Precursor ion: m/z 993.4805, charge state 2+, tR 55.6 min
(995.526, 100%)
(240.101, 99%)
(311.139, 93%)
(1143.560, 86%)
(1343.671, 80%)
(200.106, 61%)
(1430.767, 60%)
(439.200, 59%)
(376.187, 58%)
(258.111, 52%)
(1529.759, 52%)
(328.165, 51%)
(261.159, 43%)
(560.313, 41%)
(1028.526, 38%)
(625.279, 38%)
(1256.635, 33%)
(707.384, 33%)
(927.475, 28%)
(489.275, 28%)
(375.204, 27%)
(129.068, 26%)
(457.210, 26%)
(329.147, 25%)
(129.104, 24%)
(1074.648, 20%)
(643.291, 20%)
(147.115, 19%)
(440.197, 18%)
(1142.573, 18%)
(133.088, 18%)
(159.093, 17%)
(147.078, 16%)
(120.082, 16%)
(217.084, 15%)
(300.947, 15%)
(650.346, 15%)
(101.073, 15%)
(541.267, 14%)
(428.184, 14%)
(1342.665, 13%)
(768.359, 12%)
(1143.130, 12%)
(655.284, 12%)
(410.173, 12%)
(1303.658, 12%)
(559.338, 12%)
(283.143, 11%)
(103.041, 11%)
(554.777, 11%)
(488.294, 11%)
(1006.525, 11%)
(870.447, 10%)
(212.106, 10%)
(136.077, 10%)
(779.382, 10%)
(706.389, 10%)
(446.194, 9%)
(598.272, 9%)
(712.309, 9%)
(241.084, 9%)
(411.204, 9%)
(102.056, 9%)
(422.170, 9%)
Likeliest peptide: EQAQWSIDTGYFAIN[Deamidated]NK - strong, 95%
Elemental formula: C89H128N22O30
Theoretical neutral mass: 1984.9167 Da
Precursor neutral mass: 1984.946 Da
Assignments: 240.10: b2-H2O | 311.14: b3-H2O | 1143.56: y10 | 1343.67: y12 | 200.11: QA internal | 439.20: b4-H2O | 376.19: y3 | 258.11: b2 | 1529.76: y13 | 328.17: QAQ internal | 261.16: y2 | 560.31: y5 | 1028.53: y9 | 625.28: b5-H2O | 1256.64: y11 | 707.38: y6 | 927.48: y8 | 489.28: y4 | 457.21: b4 | 329.15: b3 | 129.10: y1-H2O | 643.29: b5 | 147.12: y1 | 159.09: imm. W | 120.08: imm. F | 217.08: DT internal | 101.07: imm. Q | 870.45: y7 | 136.08: imm. Y | 712.31: b6-H2O | 241.08: b2-NH3 | 102.06: a1

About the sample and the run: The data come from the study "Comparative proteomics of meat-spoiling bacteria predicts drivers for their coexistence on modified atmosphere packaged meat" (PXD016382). Experimental condition: material: bacterial cells; medium: meat simulation medium; time: exponential growth phase. The digestion used trypsin. MS/MS on Q Exactive HF-X, fragmentation by HCD.